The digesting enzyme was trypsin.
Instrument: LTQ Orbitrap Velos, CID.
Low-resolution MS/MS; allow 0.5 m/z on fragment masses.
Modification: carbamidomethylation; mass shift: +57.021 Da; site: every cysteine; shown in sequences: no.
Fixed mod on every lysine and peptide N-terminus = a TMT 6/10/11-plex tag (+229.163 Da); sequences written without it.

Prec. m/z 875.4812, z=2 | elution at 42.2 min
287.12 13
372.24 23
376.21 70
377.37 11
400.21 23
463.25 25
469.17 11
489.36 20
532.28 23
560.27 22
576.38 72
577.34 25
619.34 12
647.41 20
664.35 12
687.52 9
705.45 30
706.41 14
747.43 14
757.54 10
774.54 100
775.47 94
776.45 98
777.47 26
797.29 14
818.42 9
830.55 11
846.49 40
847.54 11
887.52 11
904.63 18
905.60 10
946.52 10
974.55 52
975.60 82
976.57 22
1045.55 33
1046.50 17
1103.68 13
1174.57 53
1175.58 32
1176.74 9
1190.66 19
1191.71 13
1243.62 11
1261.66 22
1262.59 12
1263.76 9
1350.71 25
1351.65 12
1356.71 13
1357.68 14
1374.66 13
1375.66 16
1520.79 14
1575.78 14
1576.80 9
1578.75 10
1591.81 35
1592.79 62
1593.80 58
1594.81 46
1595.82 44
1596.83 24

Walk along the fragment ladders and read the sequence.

Precursor m/z 875.4812 at 2+ works out to 1748.948 Da neutral mass.

y ladder, read from the C-terminal end, beginning with water plus a proton (19.018):
y1 376.21: +357.19 = K(+229.16)
y2 489.36: +113.15 = L/I
y3 576.38: +87.02 = S
y4 705.45: +129.07 = E
y5 776.45: +71.00 = A
y6 904.63: +128.18 = Q
y7 975.60: +70.97 = A
y8 1103.68: +128.08 = Q
y9 1190.66: +86.98 = S
y10 1350.71: +160.05 = C(+57.02)
MH+ - last y ion: 399.25 = a gap that fits A + V, or G + L/I, after taking off the terminal +229.16 (order open)

With a proton (1.007) as the starting point, the b ladder from the N-terminus reads:
b1 287.12: +286.11 = G with the terminal +229.16
b2 400.21: +113.09 = L/I
b3 560.27: +160.06 = C(+57.02)
b4 647.41: +87.14 = S
b6 846.49: +199.08 = a gap that fits A + Q (order open)
b7 974.55: +128.06 = Q
b8 1045.55: +71.00 = A
b9 1174.57: +129.02 = E
b10 1261.66: +87.09 = S
b11 1374.66: +113.00 = L/I
Last b ion to whole peptide (MH+, less water): 357.28 = K(+229.16)

The peptide that matches is GLCSQAQAESLK, with a calculated mass of 1748.950 Da. The ladders do not distinguish L from I.

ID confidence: confident, 99%
Ions assigned: 287.12 b1 | 372.24 a2 | 376.21 y1 | 377.37 y1 isotope | 400.21 b2 | 489.36 y2 | 532.28 a3 | 560.27 b3 | 576.38 y3 | 577.34 y3 isotope | 619.34 a4 | 647.41 b4 | 687.52 y4-H2O | 705.45 y4 | 706.41 y4 isotope | 747.43 a5 | 757.54 b5-H2O | 776.45 y5 | 777.47 y5 isotope | 818.42 a6 | 846.49 b6 | 847.54 b6 isotope | 887.52 y6-NH3 | 904.63 y6 | 905.60 y6 isotope | 946.52 a7 | 974.55 b7 | 975.60 y7 | 976.57 y7 isotope | 1045.55 b8 | 1046.50 b8 isotope | 1103.68 y8 | 1174.57 b9 | 1175.58 b9 isotope | 1190.66 y9 | 1191.71 y9 isotope | 1243.62 b10-H2O | 1261.66 b10 | 1262.59 b10 isotope | 1350.71 y10 | 1351.65 y10 isotope | 1356.71 b11-H2O | 1357.68 b11-NH3 | 1374.66 b11